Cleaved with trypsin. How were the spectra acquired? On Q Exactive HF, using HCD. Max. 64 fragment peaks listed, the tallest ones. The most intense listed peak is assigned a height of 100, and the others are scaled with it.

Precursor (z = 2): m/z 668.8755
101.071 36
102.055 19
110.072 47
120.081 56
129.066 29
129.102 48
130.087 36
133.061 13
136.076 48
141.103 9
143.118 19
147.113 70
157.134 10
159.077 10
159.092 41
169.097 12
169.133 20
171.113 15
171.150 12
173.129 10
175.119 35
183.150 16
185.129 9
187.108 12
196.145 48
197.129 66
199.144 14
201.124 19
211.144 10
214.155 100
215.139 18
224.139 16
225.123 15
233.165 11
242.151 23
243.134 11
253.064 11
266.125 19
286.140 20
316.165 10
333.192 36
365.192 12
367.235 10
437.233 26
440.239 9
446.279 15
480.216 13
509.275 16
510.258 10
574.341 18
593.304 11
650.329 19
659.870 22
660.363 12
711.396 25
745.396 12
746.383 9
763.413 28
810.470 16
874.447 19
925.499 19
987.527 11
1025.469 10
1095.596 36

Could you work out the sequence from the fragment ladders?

Precursor (2+) at m/z 668.8755: neutral mass 1335.736 Da.

Stepping through the y ions from the C-terminus, beginning from water plus a proton (19.018):
y1 147.113: +128.095 = K
y2 333.192: +186.079 = W
y3 446.279: +113.087 = L/I
y4 574.341: +128.062 = Q
y5 711.396: +137.055 = H
y6 810.470: +99.074 = V
y7 925.499: +115.029 = D
y9 1095.596: +170.097 = a gap that fits A + V, or G + L/I (order open)
From the final y ion to the whole peptide (MH+): 241.15 = a gap that fits L/I + Q (order open)

b-ion series, N-terminus onward, starting at 1.007 (a proton):
b2 242.151: +241.144 = a gap that fits L/I + Q (order open)
b(n) 763.413: +521.262 = an unassigned stretch

These steps get as far as {241.144}{170.097}DVHQLWK, leaving the gaps open. Any L could be I.

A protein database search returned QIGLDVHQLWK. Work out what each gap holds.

- QI: calculated 241.143, observed 241.144
- GL: calculated 170.106, observed 170.097
Calculated mass 1335.730 Da; observed 1335.736 Da.

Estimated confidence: 99%
Annotation: 101.071 a1, 110.072 imm(H), 129.102 y1-18, 130.087 y1-17, 143.118 internal IG-28, 147.113 y1, 159.092 imm(W), 171.113 internal IG, 214.155 a2, 224.139 b2-18, 225.123 b2-17, 242.151 b2, 266.125 internal HQ, 286.140 internal GLD, 316.165 y2-17, 333.192 y2, 365.192 internal VHQ, 437.233 b8-18^2, 446.279 y3, 509.275 b5-18, 510.258 b5-17, 574.341 y4, 659.870 precursor-18^2, 660.363 precursor-17^2, 711.396 y5, 745.396 b7-18, 746.383 b7-17, 763.413 b7, 810.470 y6, 874.447 b8-17, 925.499 y7, 987.527 b9-17, 1095.596 y9